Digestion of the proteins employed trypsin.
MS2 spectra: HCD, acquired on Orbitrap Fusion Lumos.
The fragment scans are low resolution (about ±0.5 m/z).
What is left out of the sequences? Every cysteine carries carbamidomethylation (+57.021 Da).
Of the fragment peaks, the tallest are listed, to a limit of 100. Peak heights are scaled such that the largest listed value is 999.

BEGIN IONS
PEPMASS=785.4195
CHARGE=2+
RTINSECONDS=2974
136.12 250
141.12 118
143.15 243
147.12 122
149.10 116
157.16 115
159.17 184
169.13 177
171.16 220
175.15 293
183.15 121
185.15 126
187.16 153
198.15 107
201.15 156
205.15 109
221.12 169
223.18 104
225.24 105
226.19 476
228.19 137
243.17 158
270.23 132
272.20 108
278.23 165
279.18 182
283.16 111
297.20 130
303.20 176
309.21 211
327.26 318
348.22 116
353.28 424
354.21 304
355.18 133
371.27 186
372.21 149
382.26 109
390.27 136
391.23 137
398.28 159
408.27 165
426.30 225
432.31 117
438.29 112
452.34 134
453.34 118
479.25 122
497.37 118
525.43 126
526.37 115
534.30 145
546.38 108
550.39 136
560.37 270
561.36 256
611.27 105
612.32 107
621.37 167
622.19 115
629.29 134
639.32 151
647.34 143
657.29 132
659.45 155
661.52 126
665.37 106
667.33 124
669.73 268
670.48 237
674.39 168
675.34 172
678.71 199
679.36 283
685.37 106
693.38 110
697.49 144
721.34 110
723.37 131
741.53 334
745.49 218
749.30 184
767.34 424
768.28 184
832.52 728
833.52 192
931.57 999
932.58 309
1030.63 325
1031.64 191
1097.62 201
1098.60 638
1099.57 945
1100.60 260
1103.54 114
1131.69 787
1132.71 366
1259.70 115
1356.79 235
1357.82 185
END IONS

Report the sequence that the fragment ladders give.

Neutral precursor mass: 1568.824 Da, from m/z 785.4195 at charge 2+.

y ions: C-terminus first, starting mass water plus a proton (19.018):
y1 175.15: +156.13 = R
y2 303.20: +128.05 = K/Q
y3 432.31: +129.11 = E
y4 561.36: +129.05 = E
y5 674.39: +113.03 = L/I
y6 745.49: +71.10 = A
y7 832.52: +87.03 = S
y8 931.57: +99.05 = V
y9 1030.63: +99.06 = V
y10 1131.69: +101.06 = T
y11 1259.70: +128.01 = K/Q
y12 1356.79: +97.09 = P
From: last y ion; to: whole peptide (MH+); difference: 213.04 = possibly G + R, or N + V (order not shown)

We read the b series from the N-terminus, starting from a proton (1.007):
b2 143.15: +142.14 = possibly A + A
b ion 639.32: +496.17 = a gap that this step does not resolve

Across the two ladders, b 143.15 to the complement of y 1356.79: 70.90 = A

That gives {142.14}AP(K/Q)TVVSALEE(K/Q)R; these steps do not settle the rest. L is written for L/I.

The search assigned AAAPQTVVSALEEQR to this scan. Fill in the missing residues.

AA weighs 142.074, for the gap of 142.14.
The whole peptide comes to 1568.816 Da, against 1568.824 measured.

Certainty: confident, 99%
Annotated peaks: 931.57 = y8, 1131.69 = y10, 832.52 = y7, 1132.71 = y10 isotope, 1030.63 = y9, 932.58 = y8 isotope, 175.15 = y1, 561.36 = y4, 143.15 = b2, 1356.79 = y12, 745.49 = y6, 833.52 = y7 isotope, 1031.64 = y9 isotope, 1357.82 = y12 isotope, 303.20 = y2, 674.39 = y5, 621.37 = b7-H2O, 639.32 = b7, 432.31 = y3, 157.16 = y1-H2O, 1259.70 = y11, 283.16 = a4